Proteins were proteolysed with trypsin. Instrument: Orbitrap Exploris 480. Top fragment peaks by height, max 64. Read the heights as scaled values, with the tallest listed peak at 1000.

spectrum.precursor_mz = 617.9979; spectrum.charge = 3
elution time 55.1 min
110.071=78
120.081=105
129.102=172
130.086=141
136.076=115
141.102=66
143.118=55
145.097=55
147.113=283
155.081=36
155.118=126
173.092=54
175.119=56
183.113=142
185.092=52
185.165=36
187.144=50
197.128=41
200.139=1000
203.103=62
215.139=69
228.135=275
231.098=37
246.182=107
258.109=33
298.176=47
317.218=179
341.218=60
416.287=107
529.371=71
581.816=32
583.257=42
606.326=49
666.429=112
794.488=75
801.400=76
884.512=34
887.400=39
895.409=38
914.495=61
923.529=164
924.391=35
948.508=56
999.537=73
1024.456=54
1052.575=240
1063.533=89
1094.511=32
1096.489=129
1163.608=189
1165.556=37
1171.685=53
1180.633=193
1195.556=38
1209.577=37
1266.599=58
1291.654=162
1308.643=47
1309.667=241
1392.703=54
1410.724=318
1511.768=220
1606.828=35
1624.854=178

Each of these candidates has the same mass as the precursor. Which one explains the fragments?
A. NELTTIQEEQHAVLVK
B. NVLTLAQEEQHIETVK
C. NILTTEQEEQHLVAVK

NILTTEQEEQHLVAVK, option C. Ion matches (b and y): 9 for A, 3 for B and 16 for C.

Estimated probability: 99%
Matched peaks:
147.113	y1
246.182	y2
317.218	y3
416.287	y4
529.371	y5
666.429	y6
794.488	y7
923.529	y8
1052.575	y9
1180.633	y10
1309.667	y11
1410.724	y12
1511.768	y13
1624.854	y14
228.135	b2
341.218	b3
129.102	y1-H2O
130.086	y1-NH3
1163.608	y10-NH3
581.816	y10-H2O++
1291.654	y11-H2O
1392.703	y12-H2O
200.139	a2
185.092	internal TT-H2O
187.144	internal LT-CO
197.128	internal LT-H2O
203.103	internal TT
215.139	internal LT
231.098	internal TE
258.109	internal EQ
110.071	Imm-H